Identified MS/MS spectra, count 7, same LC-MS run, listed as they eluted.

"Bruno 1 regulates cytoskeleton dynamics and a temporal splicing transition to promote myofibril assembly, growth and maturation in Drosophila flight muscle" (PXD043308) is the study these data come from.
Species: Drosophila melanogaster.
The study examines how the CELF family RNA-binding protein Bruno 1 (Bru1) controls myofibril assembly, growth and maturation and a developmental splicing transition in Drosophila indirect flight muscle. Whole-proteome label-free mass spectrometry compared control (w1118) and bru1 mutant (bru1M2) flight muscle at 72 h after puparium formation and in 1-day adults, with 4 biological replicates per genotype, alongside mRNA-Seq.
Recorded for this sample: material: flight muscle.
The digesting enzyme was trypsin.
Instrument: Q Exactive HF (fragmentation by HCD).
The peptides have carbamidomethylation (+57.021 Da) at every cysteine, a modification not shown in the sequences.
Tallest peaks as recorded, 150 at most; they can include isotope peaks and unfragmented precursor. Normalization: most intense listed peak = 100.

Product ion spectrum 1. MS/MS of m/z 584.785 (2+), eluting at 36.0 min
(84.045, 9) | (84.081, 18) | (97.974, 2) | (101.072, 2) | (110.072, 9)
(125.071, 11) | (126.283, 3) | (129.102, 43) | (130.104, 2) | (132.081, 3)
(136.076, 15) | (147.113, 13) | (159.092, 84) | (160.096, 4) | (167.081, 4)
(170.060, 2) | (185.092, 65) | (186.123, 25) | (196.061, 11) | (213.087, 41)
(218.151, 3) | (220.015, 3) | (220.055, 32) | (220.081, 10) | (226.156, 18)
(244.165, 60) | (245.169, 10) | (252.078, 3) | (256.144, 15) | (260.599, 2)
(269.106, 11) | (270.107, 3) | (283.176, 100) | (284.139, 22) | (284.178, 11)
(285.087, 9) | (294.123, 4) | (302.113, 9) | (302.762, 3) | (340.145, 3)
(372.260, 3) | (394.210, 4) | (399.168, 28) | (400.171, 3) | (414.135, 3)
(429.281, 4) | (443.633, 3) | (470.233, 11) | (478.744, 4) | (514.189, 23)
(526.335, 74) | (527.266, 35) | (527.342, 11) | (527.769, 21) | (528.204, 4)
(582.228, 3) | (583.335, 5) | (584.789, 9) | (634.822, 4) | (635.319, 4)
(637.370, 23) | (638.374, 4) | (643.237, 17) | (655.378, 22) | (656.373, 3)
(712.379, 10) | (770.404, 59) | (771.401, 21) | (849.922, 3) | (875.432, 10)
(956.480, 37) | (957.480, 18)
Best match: DPWDEPGKPK - very high
Share of listed intensity explained: 83%
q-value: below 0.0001
Neutral mass: 1167.555 Da
Annotation: 84.05: Imm-E-H2O, 84.08: Imm-K-NH3, 129.10: y1-H2O+, 130.10: y1-H2O+ isotope, 147.11: y1+, 159.09: Imm-W, 160.10: Imm-W isotope, 185.09: a2+, 186.12: int GK, 213.09: b2+, 226.16: y2-H2O+, 244.17: y2+, 245.17: y2+ isotope, 256.14: int PW-CO, 283.18: int PGK, 284.14: int PW, 284.18: int PGK isotope, 302.11: int WD, 372.26: y3+, 399.17: b3+, 400.17: b3+ isotope, 429.28: y4+, 470.23: y8-NH3++, 478.74: y8++, 514.19: b4+, 526.34: y5+, 527.27: y9++, 527.34: y5+ isotope, 527.77: y9++ isotope, 528.20: int PWDE, 584.79: parent++, 637.37: y6-H2O+, 638.37: y6-H2O+ isotope, 643.24: b5+, 655.38: y6+, 770.40: y7+, 771.40: y7+ isotope, 956.48: y8+, 957.48: y8+ isotope

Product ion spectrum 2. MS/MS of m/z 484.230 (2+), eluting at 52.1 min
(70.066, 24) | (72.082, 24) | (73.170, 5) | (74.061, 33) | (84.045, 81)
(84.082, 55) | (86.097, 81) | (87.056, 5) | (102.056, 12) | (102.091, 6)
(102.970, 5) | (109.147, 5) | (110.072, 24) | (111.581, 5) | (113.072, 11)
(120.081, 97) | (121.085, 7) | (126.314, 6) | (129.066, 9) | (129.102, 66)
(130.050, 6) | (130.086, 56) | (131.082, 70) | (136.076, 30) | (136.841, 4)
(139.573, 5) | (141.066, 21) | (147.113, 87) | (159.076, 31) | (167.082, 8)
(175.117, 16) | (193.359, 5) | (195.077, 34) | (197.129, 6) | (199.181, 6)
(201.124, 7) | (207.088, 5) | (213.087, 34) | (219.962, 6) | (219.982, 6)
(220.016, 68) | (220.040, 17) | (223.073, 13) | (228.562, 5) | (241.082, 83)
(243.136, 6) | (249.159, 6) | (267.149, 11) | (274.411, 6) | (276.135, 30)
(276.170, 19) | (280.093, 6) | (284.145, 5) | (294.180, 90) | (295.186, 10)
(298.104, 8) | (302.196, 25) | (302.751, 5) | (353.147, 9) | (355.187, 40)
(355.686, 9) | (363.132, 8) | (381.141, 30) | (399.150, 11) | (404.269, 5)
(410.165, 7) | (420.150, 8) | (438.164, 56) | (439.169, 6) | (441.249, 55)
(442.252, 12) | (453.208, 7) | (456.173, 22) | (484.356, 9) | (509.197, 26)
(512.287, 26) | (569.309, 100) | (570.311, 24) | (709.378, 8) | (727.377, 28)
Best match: [Gln->pyro-Glu]-QEGTGAFFK - very high
Share of listed intensity explained: 71%
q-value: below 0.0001
Protein: ADP,ATP carrier protein (sesB, Q26365)
Taxon: Drosophila melanogaster
Neutral mass: 966.445 Da
Annotation: 74.06: Imm-T, 84.05: a1+, 84.08: Imm-K-NH3, 102.06: Imm-E, 120.08: Imm-F, 121.09: Imm-F isotope, 129.07: int GA, 129.10: y1-H2O+, 130.09: y1-NH3+, 131.08: int GT-CO, 141.07: int GT-H2O, 147.11: y1+, 159.08: int GT, 213.09: a2+, 223.07: b2-H2O+, 241.08: b2+, 276.14: int GAF, 276.17: y2-H2O+, 280.09: b3-H2O+, 294.18: y2+, 295.19: y2+ isotope, 298.10: b3+, 355.19: y7-H2O++, 355.69: y7-H2O++ isotope, 381.14: b4-H2O+, 399.15: b4+, 438.16: b5-H2O+, 439.17: b5-H2O+ isotope, 441.25: y3+, 442.25: y3+ isotope, 456.17: b5+, 509.20: b6-H2O+, 512.29: y4+, 569.31: y5+, 570.31: y5+ isotope, 727.38: y7+

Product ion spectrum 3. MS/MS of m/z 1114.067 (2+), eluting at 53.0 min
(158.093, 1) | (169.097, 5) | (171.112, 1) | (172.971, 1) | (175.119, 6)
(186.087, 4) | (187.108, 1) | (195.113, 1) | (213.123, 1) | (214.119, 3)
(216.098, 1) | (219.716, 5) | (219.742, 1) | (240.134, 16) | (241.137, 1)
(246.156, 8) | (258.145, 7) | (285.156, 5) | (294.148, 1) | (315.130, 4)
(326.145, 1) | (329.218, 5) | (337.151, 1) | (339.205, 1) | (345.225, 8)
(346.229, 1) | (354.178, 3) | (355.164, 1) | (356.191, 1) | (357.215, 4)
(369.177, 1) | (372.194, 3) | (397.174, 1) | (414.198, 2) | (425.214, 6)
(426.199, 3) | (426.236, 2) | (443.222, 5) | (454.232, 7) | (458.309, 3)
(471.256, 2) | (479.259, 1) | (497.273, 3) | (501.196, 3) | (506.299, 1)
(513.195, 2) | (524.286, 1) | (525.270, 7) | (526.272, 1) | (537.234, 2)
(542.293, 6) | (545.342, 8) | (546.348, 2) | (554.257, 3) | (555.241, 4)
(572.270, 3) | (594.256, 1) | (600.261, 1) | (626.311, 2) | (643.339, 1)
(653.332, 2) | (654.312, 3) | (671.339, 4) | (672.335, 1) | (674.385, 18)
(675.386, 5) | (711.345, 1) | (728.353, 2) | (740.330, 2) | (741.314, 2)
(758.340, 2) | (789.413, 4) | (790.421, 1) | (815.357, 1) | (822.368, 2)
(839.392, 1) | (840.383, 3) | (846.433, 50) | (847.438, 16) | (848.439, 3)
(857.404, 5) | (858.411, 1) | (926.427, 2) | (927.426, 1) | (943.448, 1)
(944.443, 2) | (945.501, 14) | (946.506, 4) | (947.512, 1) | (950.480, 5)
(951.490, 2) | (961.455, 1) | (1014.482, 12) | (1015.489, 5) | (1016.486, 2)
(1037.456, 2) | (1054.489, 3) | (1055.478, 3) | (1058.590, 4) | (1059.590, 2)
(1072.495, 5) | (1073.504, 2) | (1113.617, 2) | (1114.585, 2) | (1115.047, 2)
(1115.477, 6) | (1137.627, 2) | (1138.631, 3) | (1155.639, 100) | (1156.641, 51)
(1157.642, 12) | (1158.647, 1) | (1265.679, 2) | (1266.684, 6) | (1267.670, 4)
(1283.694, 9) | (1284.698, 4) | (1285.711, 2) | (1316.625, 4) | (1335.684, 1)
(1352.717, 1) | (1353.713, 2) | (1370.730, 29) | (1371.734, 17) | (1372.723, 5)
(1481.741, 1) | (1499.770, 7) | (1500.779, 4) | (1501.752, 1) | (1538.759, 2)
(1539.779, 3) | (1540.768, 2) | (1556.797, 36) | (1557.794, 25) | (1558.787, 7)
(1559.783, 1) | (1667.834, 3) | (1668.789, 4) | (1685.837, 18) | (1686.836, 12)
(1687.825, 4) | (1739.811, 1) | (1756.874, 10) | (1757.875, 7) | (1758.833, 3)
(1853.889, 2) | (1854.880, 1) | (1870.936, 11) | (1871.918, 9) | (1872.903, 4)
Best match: VSAVNAEGESQPLVGDESIVAR - very high
Share of listed intensity explained: 81%
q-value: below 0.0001
Protein: Bent, isoform F (bt, D1YSG0)
Taxon: Drosophila melanogaster
Neutral mass: 2226.119 Da
Annotation: 158.09: y1-NH3+, 169.10: b2-H2O+, 171.11: int AV, 175.12: y1+, 186.09: int NA, 187.11: b2+, 214.12: int VN, 216.10: int SQ, 240.13: b3-H2O+, 241.14: b3-H2O+ isotope, 246.16: y2+, 258.15: b3+, 285.16: int AVN, 315.13: int NAE, 329.22: a4+, 339.21: b4-H2O+, 345.23: y3+, 346.23: y3+ isotope, 356.19: int AVNA, 357.22: b4+, 414.20: int VNAE, 426.24: int SQPL, 454.23: b5-NH3+, 458.31: y4+, 471.26: b5+, 524.29: b6-H2O+, 525.27: b6-NH3+, 526.27: b6-NH3+ isotope, 542.29: b6+, 545.34: y5+, 546.35: y5+ isotope, 643.34: a7+, 653.33: b7-H2O+, 654.31: b7-NH3+, 671.34: b7+, 674.39: y6+, 675.39: y6+ isotope, 728.35: b8+, 789.41: y7+, 790.42: y7+ isotope, 839.39: b9-H2O+, 840.38: b9-NH3+, 846.43: y8+, 847.44: y8+ isotope, 848.44: y8+ 2nd isotope, 857.40: b9+, 858.41: b9+ isotope, 926.43: b10-H2O+, 927.43: b10-H2O+ isotope, 944.44: b10+, 945.50: y9+, 946.51: y9+ isotope, 947.51: y9+ 2nd isotope, 1054.49: b11-H2O+, 1055.48: b11-NH3+, 1058.59: y10+, 1059.59: y10+ isotope, 1072.50: b11+, 1073.50: b11+ isotope, 1137.63: y11-H2O+, 1155.64: y11+, 1156.64: y11+ isotope, 1157.64: y11+ 2nd isotope, 1158.65: y11+ 3rd isotope, 1265.68: y12-H2O+, 1266.68: y12-NH3+, 1283.69: y12+, 1284.70: y12+ isotope, 1285.71: y12+ 2nd isotope, 1352.72: y13-H2O+, 1353.71: y13-NH3+, 1370.73: y13+, 1371.73: y13+ isotope, 1499.77: y14+, 1500.78: y14+ isotope, 1539.78: y15-NH3+, 1556.80: y15+, 1557.79: y15+ isotope, 1558.79: y15+ 2nd isotope, 1559.78: y15+ 3rd isotope, 1667.83: y16-H2O+, 1685.84: y16+, 1686.84: y16+ isotope, 1687.83: y16+ 2nd isotope, 1756.87: y17+, 1757.88: y17+ isotope, 1853.89: y18-NH3+, 1854.88: y18-NH3+ isotope, 1870.94: y18+

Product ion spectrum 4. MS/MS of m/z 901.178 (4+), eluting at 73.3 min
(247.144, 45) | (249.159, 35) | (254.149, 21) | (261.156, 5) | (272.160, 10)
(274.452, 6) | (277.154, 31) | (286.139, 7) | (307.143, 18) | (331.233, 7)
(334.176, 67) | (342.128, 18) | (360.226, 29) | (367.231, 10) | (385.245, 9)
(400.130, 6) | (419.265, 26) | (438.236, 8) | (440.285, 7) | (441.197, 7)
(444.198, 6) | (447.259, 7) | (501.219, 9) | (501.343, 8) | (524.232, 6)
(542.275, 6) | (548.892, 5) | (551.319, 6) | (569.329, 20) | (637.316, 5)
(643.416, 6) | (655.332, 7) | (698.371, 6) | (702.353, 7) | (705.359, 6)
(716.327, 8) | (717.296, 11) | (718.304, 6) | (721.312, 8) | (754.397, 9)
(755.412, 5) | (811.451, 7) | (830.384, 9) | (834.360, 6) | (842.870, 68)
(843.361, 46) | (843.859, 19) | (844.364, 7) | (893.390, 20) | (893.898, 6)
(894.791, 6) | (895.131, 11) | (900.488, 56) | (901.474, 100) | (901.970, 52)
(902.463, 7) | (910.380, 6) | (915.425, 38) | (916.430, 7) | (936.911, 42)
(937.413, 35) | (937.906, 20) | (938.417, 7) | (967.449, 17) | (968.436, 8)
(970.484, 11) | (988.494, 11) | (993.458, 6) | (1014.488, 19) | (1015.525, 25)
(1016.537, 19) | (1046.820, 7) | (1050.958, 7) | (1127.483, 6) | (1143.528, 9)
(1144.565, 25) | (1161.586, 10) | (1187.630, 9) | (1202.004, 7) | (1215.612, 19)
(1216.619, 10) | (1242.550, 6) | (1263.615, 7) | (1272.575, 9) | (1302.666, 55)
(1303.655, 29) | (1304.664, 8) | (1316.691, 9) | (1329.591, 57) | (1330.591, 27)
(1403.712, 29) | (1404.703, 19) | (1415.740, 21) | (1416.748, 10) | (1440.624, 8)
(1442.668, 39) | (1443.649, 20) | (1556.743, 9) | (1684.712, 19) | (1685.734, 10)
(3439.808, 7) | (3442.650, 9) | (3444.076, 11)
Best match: YLGLPEDVTLVMNGNISTPFNCAQHLSEGHCK - very high
Share of listed intensity explained: 30%
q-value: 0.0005
Protein: Large ribosomal subunit protein mL39 (mRpL39, Q9VUJ0)
Taxon: Drosophila melanogaster
Neutral mass: 3600.683 Da
Annotation: 249.16: a2+, 277.15: b2+, 286.14: int STP, 307.14: y2+, 334.18: b3+, 342.13: int PED, 419.27: a4+, 441.20: int PEDV, 444.20: y3+, 447.26: b4+, 501.22: y4+, 655.33: b6-H2O+, 717.30: y6+, 718.30: y6+ isotope, 830.38: y7+, 834.36: y22+++, 842.87: y14++, 893.39: y15++, 893.90: y15++ isotope, 936.91: y16++, 937.41: y16++ isotope, 967.45: y8+, 970.48: b9-H2O+, 988.49: b9+, 993.46: y17++, 1127.48: y20-NH3++, 1242.55: y22-NH3++, 1440.62: y12+, 1684.71: y14+

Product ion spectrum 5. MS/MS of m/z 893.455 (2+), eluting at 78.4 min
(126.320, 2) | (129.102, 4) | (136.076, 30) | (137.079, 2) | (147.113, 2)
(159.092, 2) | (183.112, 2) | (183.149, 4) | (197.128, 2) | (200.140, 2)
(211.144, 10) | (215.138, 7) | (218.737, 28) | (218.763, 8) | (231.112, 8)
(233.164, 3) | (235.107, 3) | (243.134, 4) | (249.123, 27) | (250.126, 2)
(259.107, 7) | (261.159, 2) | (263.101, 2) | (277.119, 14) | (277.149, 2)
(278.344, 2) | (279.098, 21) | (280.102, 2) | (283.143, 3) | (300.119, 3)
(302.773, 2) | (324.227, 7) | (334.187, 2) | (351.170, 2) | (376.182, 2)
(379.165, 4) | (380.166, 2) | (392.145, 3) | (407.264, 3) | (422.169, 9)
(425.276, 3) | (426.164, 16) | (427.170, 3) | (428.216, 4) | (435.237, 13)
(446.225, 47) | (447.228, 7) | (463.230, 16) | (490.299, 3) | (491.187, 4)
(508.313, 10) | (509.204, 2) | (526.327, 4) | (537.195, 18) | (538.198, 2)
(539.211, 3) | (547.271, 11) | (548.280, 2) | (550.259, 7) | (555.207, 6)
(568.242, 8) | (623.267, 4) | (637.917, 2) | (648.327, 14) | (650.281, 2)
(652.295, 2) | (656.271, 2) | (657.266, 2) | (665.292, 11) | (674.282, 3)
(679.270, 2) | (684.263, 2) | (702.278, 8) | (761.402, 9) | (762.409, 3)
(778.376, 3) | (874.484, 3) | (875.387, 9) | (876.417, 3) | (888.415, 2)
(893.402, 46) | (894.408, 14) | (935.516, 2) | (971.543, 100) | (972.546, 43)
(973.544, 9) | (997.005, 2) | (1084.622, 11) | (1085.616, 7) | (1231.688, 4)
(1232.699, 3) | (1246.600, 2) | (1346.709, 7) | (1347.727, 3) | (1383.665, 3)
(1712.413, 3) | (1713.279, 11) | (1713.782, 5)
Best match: EFYDFIPLLTTPSDK - very high
Share of listed intensity explained: 64%
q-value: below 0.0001
Protein: Epoxide hydrolase (Jheh2, Q8SZM7)
Taxon: Drosophila melanogaster
Neutral mass: 1784.895 Da
Annotation: 129.10: y1-H2O+, 136.08: Imm-Y, 137.08: Imm-Y isotope, 147.11: y1+, 183.15: int IP-CO, 197.13: int LT-H2O, 211.14: int IP, 215.14: int LT, 233.16: int FI-CO, 235.11: int DF-CO, 249.12: a2+, 250.13: a2+ isotope, 259.11: b2-H2O+, 261.16: int FI, 263.10: int DF, 277.12: b2+, 279.10: int YD, 280.10: int YD isotope, 300.12: int PSD, 324.23: int IPL, 422.17: b3-H2O+, 425.28: int PLLT, 426.16: int FYD, 427.17: int FYD isotope, 428.22: y4-H2O+, 446.23: y4+, 447.23: y4+ isotope, 537.20: b4-H2O+, 538.20: b4-H2O+ isotope, 547.27: y5+, 548.28: y5+ isotope, 555.21: b4+, 648.33: y6+, 674.28: a5+, 684.26: b5-H2O+, 702.28: b5+, 761.40: y7+, 762.41: y7+ isotope, 874.48: y8+, 971.54: y9+, 972.55: y9+ isotope, 973.54: y9+ 2nd isotope, 1084.62: y10+, 1085.62: y10+ isotope, 1231.69: y11+, 1232.70: y11+ isotope, 1346.71: y12+

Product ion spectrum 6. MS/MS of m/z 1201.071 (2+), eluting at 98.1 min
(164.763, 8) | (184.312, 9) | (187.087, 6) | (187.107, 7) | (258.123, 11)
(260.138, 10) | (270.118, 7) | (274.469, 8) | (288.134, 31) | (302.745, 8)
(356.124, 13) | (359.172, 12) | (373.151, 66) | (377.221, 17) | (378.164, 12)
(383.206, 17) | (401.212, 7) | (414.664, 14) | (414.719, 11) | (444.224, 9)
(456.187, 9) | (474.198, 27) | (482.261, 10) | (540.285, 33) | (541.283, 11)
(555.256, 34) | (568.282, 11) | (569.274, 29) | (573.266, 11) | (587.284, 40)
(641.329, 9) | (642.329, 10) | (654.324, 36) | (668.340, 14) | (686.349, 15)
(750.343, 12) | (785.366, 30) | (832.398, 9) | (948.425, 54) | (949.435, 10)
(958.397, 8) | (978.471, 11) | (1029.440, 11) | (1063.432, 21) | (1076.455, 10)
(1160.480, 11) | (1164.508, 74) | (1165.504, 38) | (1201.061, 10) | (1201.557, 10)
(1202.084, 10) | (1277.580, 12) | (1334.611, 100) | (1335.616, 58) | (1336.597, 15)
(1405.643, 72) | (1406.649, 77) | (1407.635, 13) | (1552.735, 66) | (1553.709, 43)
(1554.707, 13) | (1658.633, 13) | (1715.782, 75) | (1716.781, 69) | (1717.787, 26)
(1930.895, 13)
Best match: LTWADVYFAGITDYMNYMVK - very high
Share of listed intensity explained: 75%
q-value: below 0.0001
Protein: Glutathione S-transferase S1 (GstS1, P41043)
Taxon: Drosophila melanogaster
Neutral mass: 2400.127 Da
Annotation: 258.12: int WA, 260.14: int TW-CO, 288.13: int TW, 359.17: int TWA, 373.15: int WAD, 377.22: y3+, 378.16: int DVY, 383.21: b3-H2O+, 401.21: b3+, 474.20: int TWAD, 540.29: y4+, 541.28: y4+ isotope, 569.27: b5-H2O+, 587.28: b5+, 654.32: y5+, 668.34: b6-H2O+, 686.35: b6+, 785.37: y6+, 948.43: y7+, 949.44: y7+ isotope, 978.47: b8-H2O+, 1164.51: y9+, 1165.50: y9+ isotope, 1201.06: parent++, 1201.56: parent++ isotope, 1277.58: y10+, 1334.61: y11+, 1335.62: y11+ isotope, 1405.64: y12+, 1406.65: y12+ isotope, 1552.74: y13+, 1715.78: y14+, 1716.78: y14+ isotope, 1717.79: y14+ 2nd isotope

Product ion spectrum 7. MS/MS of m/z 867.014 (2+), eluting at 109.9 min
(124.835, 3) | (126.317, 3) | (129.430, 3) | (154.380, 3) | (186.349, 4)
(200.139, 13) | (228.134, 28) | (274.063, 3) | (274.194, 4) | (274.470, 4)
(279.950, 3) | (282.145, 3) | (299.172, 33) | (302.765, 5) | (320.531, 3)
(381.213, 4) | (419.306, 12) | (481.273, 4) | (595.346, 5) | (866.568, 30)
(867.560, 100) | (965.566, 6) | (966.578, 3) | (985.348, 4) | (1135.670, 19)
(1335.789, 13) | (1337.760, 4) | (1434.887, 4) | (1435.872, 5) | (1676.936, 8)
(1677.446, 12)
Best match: NLAVSLGLTAVVTIAYK - high
Share of listed intensity explained: 37%
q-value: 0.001
Protein: Cyclope, isoform A (cype, Q9VMS1)
Taxon: Drosophila melanogaster
Neutral mass: 1732.013 Da
Annotation: 200.14: a2+, 228.13: b2+, 282.15: b3-NH3+, 299.17: b3+, 381.21: y3+, 595.35: y5+, 965.57: y9+, 966.58: y9+ isotope, 1135.67: y11+, 1335.79: y13+